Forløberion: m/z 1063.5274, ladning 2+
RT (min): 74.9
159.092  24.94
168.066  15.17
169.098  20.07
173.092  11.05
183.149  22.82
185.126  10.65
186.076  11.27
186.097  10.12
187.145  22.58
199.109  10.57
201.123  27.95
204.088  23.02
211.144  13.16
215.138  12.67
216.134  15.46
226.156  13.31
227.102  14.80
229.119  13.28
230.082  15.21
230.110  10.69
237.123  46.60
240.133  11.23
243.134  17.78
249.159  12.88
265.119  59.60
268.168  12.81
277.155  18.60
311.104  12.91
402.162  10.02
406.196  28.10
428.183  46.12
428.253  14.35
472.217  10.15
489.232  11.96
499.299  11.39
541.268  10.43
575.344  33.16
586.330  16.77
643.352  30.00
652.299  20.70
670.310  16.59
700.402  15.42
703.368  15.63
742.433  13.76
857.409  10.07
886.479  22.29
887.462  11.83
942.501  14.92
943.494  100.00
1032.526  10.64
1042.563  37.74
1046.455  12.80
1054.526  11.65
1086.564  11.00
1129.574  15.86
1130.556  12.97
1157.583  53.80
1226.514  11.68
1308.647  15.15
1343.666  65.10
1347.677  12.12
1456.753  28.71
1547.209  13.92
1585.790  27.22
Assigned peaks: 159.092 is imm. W | 215.138 is int. IE-CO | 237.123 is a2 | 243.134 is int. IE | 249.159 is int. YI-CO | 265.119 is b2 | 277.155 is int. YI | 406.196 is int. YIE | 428.183 is b3 | 428.253 is y4 | 499.299 is y5 | 541.268 is b4 | 586.330 is y6 | 643.352 is y7 | 652.299 is b5-H2O | 670.310 is b5 | 742.433 is y8 | 886.479 is y10 | 943.494 is y11 | 1042.563 is y12 | 1054.526 is prec-H2O++ | 1157.583 is y13 | 1343.666 is y14 | 1456.753 is y15 | 1585.790 is y16
Suggested sequence: TYYIELWDVGGSVGSASSVK[+8.0142] (confidence 0.99)
Modified residues: a heavy SILAC label on K20 | Chemical formula: C90[13C]6H144N20[15N]2O32 | Matched intensity: 57% | Bond coverage: 14 of 19 | From protein: Rab-like protein 3 (RABL3, Q5HYI8) | Residues: 59-78 | Neutral mass: 2125.040 Da | Order taken from the database: T1-Y2, G11-S12, S17-K20

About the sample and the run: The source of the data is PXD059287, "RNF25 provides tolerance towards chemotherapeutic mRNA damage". The biological material was derived from Homo sapiens. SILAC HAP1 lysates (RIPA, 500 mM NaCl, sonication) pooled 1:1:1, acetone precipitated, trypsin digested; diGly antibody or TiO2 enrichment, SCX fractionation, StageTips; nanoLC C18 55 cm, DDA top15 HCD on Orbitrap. The proteins had been digested by trypsin. Recorded with HCD fragmentation (instrument: Q Exactive Plus).